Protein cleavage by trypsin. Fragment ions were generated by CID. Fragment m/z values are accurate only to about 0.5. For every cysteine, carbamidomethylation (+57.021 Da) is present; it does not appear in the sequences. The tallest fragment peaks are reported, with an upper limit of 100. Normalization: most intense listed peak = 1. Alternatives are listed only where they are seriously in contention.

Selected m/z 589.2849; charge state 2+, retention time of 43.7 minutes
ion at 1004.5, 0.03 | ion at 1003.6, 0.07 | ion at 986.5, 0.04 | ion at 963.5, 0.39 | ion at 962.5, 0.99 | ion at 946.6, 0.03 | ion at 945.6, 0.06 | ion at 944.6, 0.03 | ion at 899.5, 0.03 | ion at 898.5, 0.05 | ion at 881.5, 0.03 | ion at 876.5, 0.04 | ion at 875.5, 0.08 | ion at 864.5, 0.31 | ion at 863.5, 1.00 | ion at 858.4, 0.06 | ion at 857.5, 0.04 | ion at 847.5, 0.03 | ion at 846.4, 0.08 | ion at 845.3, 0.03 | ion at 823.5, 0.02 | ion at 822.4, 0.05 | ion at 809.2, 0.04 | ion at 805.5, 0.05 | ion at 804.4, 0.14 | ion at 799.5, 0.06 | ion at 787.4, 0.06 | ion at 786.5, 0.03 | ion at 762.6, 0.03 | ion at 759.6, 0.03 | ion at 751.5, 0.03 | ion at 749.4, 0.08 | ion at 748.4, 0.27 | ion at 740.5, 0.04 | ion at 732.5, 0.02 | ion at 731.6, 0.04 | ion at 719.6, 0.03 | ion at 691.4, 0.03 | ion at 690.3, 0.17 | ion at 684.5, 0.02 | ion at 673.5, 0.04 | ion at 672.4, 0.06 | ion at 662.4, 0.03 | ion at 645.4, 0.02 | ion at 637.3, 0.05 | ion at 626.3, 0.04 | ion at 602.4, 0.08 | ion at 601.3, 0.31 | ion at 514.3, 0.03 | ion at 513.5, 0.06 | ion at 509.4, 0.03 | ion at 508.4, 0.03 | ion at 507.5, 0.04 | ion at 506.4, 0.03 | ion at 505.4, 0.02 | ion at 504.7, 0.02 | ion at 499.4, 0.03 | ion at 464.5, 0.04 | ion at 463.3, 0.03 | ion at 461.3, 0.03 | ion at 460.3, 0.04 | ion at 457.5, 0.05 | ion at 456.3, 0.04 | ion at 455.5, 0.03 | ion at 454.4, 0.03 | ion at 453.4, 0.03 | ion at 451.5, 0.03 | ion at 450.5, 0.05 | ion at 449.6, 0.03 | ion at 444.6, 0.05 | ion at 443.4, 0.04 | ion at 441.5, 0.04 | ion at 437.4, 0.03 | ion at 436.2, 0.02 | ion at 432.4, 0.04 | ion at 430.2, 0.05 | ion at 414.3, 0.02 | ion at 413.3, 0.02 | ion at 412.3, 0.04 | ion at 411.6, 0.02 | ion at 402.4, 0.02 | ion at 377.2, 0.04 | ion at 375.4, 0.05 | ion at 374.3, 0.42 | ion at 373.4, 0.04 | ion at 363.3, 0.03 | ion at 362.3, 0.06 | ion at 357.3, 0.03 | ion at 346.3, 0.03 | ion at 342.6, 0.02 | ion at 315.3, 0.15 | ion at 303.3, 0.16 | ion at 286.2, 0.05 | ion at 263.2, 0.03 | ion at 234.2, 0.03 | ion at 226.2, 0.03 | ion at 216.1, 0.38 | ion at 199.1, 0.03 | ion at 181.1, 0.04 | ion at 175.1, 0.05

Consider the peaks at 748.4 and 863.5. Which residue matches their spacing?
A gap of 115.1 fits aspartate (D), residue mass 115.0.

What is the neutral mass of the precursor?
Neutral mass: 1176.555 Da; formula: (m/z − 1.00728) × 2.

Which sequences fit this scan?
1. SQVDM[Oxidation]LNAQR	0.99

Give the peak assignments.
y7 863.5
y8 962.5
y3 374.3
y8 isotope 963.5
b2 216.1
y7 isotope 864.5
y5 601.3
y6 748.4
b6 690.3
y2 303.3
b3 315.3
b7 804.4
y5 isotope 602.4
b8 875.5
y6 isotope 749.4
y7-NH3 846.4
b7-NH3 787.4
b8-NH3 858.4
b6-H2O 672.4
y1 175.1
b7 isotope 805.5
b4 430.2
y3 isotope 375.4
y2-NH3 286.2
b8 isotope 876.5
b4-H2O 412.3
b9-NH3 986.5
b8-H2O 857.5
b6 isotope 691.4
b2-NH3 199.1
y7-NH3 isotope 847.5